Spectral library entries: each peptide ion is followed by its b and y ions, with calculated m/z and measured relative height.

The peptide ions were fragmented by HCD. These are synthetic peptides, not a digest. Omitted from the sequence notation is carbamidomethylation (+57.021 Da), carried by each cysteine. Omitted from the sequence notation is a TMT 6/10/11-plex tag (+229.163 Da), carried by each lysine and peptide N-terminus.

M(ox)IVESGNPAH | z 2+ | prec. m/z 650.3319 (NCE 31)
156.077 999 y1
227.114 50 y2
324.167 350 y3
377.206 40 b1
438.210 10 y4
490.290 50 b2
495.231 10 y5
582.263 30 y6
589.358 80 b3
711.306 10 y7
718.401 100 b4
805.433 30 b5
810.374 10 y8
862.454 60 b6
923.458 10 y9
976.497 380 b7
1073.550 20 b8
1144.587 160 b9

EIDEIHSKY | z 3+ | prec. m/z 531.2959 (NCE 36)
182.081 20 y1
359.213 80 b1
382.219 220 y4 2+
438.761 20 y5 2+
472.297 80 b2
483.758 60 b6 2+
503.282 20 y6 2+
527.274 30 b7 2+
539.339 210 y2
587.324 549 b3
626.371 769 y3
716.366 999 b4
763.430 210 y4
829.450 400 b5
876.514 10 y5
966.509 10 b6

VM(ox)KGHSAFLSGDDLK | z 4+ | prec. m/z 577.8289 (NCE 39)
329.239 40 b1
343.209 270 b5 3+
372.220 470 b6 3+
376.276 999 y1
395.899 340 b7 3+
417.270 30 b3 2+
444.921 100 b8 3+
445.780 90 b4 2+
482.616 20 b9 3+
489.360 440 y2
514.310 200 b5 2+
557.826 190 b6 2+
593.344 320 b7 2+
604.387 220 y3
666.879 280 b8 2+
719.414 120 y4
723.421 50 b9 2+
776.435 190 y5
863.467 260 y6
976.551 30 y7

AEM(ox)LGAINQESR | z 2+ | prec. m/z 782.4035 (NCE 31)
175.119 619 y1
262.151 999 y2
301.207 659 b1
391.194 100 y3
430.250 749 b2
519.252 120 y4
577.285 220 b3
633.295 230 y5
690.369 230 b4
746.379 160 y6
747.391 190 b5
817.416 160 y7
818.428 420 b6
874.438 579 y8
931.512 390 b7
987.522 360 y9
1045.555 170 b8
1134.557 130 y10
1173.614 70 b9
1263.600 130 y11
1302.656 190 b10
1389.688 80 b11

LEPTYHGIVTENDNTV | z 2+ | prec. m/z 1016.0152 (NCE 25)
219.134 20 y2
333.177 20 y3
343.254 100 b1
472.297 350 b2
562.247 90 y5
570.816 210 b8 2+
620.350 330 b9 2+
670.397 70 b4
670.874 70 b10 2+
691.289 90 y6
735.396 340 b11 2+
792.417 260 b12 2+
833.461 230 b5
849.930 999 b13 2+
891.405 140 y8
906.952 799 b14 2+
957.476 879 b15 2+
970.520 450 b6
1004.490 10 y9
1027.541 120 b7
1061.511 110 y10
1140.625 380 b8
1198.570 100 y11
1239.693 460 b9
1340.741 80 b10
1361.633 30 y12
1469.784 100 b11
1559.734 90 y14
1688.776 20 y15

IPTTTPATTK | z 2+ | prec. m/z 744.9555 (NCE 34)
343.254 999 b1
373.734 20 y5 2+
376.276 70 y1
440.307 10 b2
477.323 50 y2
541.355 20 b3
573.832 80 y9 2+
578.371 50 y3
642.402 30 b4
649.408 10 y4
743.450 70 b5
746.461 300 y5
847.509 40 y6
948.556 30 y7
1049.604 20 y8
1146.657 460 y9

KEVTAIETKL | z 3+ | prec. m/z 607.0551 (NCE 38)
132.102 20 y1
294.218 80 b1 2+
358.739 799 b2 2+
408.273 509 b3 2+
458.797 649 b4 2+
489.360 220 y2
494.316 999 b5 2+
550.858 519 b6 2+
587.428 50 b1
590.407 460 y3
615.379 559 b7 2+
665.903 140 b8 2+
716.471 90 b2
719.450 500 y4
815.539 50 b3
832.534 919 y5
903.571 170 y6
916.587 40 b4
987.624 100 b5
1004.619 170 y7
1100.708 50 b6
1103.687 50 y8
1229.751 60 b7
1232.730 40 y9
1330.798 30 b8